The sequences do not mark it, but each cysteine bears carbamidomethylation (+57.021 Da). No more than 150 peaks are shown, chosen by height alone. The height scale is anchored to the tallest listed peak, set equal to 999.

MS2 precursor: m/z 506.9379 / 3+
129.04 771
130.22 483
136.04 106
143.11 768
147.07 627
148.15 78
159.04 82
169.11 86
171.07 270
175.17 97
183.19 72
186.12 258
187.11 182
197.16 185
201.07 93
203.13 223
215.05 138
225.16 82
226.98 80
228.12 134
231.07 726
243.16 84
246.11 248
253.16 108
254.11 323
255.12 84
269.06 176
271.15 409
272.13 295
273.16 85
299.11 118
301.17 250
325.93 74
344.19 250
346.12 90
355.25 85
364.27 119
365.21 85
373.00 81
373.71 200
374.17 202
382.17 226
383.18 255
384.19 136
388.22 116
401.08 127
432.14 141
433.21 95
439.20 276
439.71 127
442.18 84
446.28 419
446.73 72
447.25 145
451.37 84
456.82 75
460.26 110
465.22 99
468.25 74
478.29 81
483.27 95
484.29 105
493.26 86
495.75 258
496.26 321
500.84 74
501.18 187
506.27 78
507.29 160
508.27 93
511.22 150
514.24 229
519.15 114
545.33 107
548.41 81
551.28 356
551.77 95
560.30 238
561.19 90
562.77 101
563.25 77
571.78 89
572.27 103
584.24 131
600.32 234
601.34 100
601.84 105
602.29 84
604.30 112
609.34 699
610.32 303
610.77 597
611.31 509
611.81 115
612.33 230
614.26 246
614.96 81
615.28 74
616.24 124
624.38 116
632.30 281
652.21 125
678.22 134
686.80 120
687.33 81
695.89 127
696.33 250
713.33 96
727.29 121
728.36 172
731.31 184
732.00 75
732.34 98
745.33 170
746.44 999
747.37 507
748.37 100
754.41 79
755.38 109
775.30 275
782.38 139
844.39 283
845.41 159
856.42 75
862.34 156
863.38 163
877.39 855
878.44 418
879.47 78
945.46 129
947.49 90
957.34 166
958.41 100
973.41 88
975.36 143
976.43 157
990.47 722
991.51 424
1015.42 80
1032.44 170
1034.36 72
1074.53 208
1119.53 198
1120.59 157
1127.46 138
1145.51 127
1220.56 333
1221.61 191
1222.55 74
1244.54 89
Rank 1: GAGLTELMHYSLVK
Assignment confidence: high
Runners-up: none found
Modified residues: none | Monoisotopic mass: 1517.7912 Da | Error: +0.4 ppm | Intensity explained: 39% | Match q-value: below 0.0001 | Observed mass: 1517.792 Da | Order not fixed by the main ion series: S11-L12
Ion assignments:
ion	m/z
b(2)	129.04
imm Y	136.04
y(1)	147.07
b(3)	186.12
y(2)-H2O	228.12
y(2)	246.11
a(4)	271.15
b(4)	299.11
b(5)-H2O	382.17
y(7)++	439.20
y(4)	446.28
b(9)-H2O++	446.73
y(8)++	496.26
b(6)-H2O	511.22
y(9)++	560.30
y(5)	609.34
y(5) M+1	610.32
y(10)++	610.77
b(13)++ or y(12)-H2O++	686.80
y(12)++	695.89
y(6)-H2O	728.36
y(13)++	731.31
y(6)	746.44
y(6) M+1	747.37
y(7)	877.39
y(7) M+1	878.44
y(8)	990.47
y(8) M+1	991.51
y(9)	1119.53
y(9) M+1	1120.59
y(10)	1220.56
y(10) M+1	1221.61

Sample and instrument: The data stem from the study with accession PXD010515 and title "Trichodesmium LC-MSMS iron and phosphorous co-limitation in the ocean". Species sampled: Trichodesmium erythraeum IMS101. Conditions of this sample: strain: IMS101. Digestion of the proteins employed trypsin. Instrument for these spectra: Orbitrap Fusion. Expect fragment mass errors of up to 0.5 m/z.